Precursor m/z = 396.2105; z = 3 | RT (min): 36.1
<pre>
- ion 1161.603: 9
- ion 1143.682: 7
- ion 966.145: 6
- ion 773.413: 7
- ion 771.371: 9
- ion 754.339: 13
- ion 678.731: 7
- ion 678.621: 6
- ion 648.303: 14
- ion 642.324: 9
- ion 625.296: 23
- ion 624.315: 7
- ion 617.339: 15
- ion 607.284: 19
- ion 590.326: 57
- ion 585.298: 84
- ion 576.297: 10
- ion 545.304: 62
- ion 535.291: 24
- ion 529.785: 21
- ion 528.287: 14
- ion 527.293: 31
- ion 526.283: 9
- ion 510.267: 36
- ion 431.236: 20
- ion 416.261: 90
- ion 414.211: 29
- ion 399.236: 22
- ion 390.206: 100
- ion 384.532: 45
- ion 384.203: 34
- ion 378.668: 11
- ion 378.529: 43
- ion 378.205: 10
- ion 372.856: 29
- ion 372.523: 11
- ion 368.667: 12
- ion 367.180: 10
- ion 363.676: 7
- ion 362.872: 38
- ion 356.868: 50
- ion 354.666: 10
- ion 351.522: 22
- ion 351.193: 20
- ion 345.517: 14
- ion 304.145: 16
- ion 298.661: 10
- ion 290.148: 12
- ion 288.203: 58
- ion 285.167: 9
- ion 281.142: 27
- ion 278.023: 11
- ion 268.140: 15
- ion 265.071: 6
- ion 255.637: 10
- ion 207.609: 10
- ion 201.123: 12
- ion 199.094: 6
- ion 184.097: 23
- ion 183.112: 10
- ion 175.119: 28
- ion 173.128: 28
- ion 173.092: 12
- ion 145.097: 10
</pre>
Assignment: QREK[Succinyl]EQLR
Confidence: confident
Other possibilities: -
Modified residues: succinylation on K4; Formula: C48H83N17O18; Calculated monoisotopic mass: 1185.6102 Da; Precursor error: -0.4 ppm; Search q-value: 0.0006; Protein's organism: Saccharomyces cerevisiae; Precursor neutral mass: 1185.610 Da
Ions assigned:
<pre>
- ion 1161.603: 9 "?"
- ion 1143.682: 7 "?"
- ion 966.145: 6 "?"
- ion 773.413: 7 "y5"
- ion 771.371: 9 "b5"
- ion 754.339: 13 "b5-NH3"
- ion 678.731: 7 "?"
- ion 678.621: 6 "?"
- ion 648.303: 14 "?"
- ion 642.324: 9 "b4"
- ion 625.296: 23 "b4-NH3"
- ion 624.315: 7 "b4-H2O"
- ion 617.339: 15 "?"
- ion 607.284: 19 "?"
- ion 590.326: 57 "?"
- ion 585.298: 84 "?"
- ion 576.297: 10 "?"
- ion 545.304: 62 "y4"
- ion 535.291: 24 "?"
- ion 529.785: 21 "y7²⁺"
- ion 528.287: 14 "y4-NH3"
- ion 527.293: 31 "y4-H2O"
- ion 526.283: 9 "?"
- ion 510.267: 36 "?"
- ion 431.236: 20 "?"
- ion 416.261: 90 "y3"
- ion 414.211: 29 "b3"
- ion 399.236: 22 "y3-NH3"
- ion 390.206: 100 "prec-H2O³⁺"
- ion 384.532: 45 "?"
- ion 384.203: 34 "?"
- ion 378.668: 11 "?"
- ion 378.529: 43 "?"
- ion 378.205: 10 "y5-H2O²⁺"
- ion 372.856: 29 "?"
- ion 372.523: 11 "?"
- ion 368.667: 12 "?"
- ion 367.180: 10 "?"
- ion 363.676: 7 "?"
- ion 362.872: 38 "?"
- ion 356.868: 50 "?"
- ion 354.666: 10 "?"
- ion 351.522: 22 "?"
- ion 351.193: 20 "?"
- ion 345.517: 14 "?"
- ion 304.145: 16 "?"
- ion 298.661: 10 "?"
- ion 290.148: 12 "?"
- ion 288.203: 58 "y2"
- ion 285.167: 9 "b2"
- ion 281.142: 27 "?"
- ion 278.023: 11 "?"
- ion 268.140: 15 "b2-NH3"
- ion 265.071: 6 "?"
- ion 255.637: 10 "?"
- ion 207.609: 10 "b3²⁺"
- ion 201.123: 12 "?"
- ion 199.094: 6 "b3-NH3²⁺"
- ion 184.097: 23 "?"
- ion 183.112: 10 "?"
- ion 175.119: 28 "y1"
- ion 173.128: 28 "?"
- ion 173.092: 12 "?"
- ion 145.097: 10 "?"
</pre>

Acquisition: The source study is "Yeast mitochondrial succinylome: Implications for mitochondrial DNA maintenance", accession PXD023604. The sample derives from Saccharomyces cerevisiae. Sample conditions: material: mitochondria (mitoplasts); genotype: wild type; extract: anti-succinyllysine enrichment. Digest: trypsin. Tandem mass spectra were obtained on LTQ Orbitrap Elite by means of HCD fragmentation.